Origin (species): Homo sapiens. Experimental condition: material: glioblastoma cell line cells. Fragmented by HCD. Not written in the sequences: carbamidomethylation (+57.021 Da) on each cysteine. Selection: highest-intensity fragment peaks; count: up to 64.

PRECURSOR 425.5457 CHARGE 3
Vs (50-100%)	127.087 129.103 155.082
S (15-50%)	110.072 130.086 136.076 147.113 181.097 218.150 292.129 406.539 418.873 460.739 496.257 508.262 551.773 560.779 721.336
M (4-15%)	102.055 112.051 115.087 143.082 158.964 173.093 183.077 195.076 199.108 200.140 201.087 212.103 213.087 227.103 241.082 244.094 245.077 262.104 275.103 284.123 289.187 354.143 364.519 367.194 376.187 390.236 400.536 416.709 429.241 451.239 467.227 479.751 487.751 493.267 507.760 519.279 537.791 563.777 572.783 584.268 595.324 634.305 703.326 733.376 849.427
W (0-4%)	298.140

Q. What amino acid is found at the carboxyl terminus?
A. Lysine, i.e. K.

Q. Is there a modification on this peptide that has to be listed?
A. No modifications to list.

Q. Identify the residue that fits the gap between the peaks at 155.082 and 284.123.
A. The difference is 129.041, which corresponds to glutamate (E), residue mass 129.043.

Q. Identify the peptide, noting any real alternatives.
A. GPEAAKSDETAAK (99%)

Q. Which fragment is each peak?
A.
m/z 102.055: imm E
m/z 115.087: internal AA-CO
m/z 127.087: a2
m/z 129.103: y1-H2O
m/z 130.086: y1-NH3
m/z 143.082: internal AA
m/z 147.113: y1
m/z 155.082: b2
m/z 173.093: internal TA
m/z 183.077: internal EA-H2O
m/z 199.108: internal PE-CO
m/z 200.140: y2-H2O
m/z 201.087: internal EA
m/z 218.150: y2
m/z 227.103: internal PE
m/z 245.077: internal DE
m/z 284.123: b3
m/z 289.187: y3
m/z 298.140: internal PEA
m/z 390.236: y4
m/z 406.539: y12+++
m/z 416.709: y8-NH3++
m/z 460.739: y9++
m/z 496.257: y10++
m/z 519.279: y5
m/z 551.773: y11-H2O++
m/z 560.779: y11++
m/z 634.305: y6
m/z 703.326: y7-H2O
m/z 721.336: y7
m/z 849.427: y8